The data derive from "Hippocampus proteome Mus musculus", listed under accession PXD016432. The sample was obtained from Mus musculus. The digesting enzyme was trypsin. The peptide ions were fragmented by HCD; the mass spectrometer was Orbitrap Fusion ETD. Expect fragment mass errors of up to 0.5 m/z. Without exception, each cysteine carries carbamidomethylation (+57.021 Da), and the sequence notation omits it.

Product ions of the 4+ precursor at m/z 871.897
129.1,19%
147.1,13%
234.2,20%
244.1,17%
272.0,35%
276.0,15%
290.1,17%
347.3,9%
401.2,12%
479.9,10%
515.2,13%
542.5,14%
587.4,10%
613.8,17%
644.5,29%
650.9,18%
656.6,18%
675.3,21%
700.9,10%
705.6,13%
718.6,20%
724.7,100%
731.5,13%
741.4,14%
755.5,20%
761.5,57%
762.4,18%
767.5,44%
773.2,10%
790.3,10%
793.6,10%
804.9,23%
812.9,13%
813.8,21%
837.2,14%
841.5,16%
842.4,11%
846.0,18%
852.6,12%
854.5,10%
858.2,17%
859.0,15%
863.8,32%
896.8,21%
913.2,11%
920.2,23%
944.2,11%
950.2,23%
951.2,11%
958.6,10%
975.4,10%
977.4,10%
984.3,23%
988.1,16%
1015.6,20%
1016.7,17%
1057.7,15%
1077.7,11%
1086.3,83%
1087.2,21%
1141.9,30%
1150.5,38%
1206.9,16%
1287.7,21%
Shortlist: unassigned
Precursor neutral mass: 3483.559 Da